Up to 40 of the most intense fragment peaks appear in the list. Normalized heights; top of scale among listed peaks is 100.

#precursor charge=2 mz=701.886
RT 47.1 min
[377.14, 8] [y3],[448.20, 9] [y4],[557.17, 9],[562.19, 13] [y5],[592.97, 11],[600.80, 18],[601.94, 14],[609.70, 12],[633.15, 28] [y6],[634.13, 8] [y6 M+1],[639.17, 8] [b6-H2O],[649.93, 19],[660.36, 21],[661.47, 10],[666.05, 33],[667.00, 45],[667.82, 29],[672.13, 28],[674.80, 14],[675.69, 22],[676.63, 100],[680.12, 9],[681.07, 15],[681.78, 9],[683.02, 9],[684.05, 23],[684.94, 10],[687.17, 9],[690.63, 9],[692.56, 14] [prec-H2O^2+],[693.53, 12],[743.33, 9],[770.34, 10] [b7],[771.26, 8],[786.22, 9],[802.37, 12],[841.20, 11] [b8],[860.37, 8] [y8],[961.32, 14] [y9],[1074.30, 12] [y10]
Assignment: SLQITNIANATTR
Conf.: firm, 99%
Modifications: none
Explained intensity: 21%
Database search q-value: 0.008
Measured neutral mass: 1401.757 Da
Order not shown by the fragments: S1-Q3, N6-I7, T11-R13

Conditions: Conditions of this sample: material: liver. enzyme=trypsin. Precursor fragmentation: CID. Fragment m/z values are accurate only to about 0.5.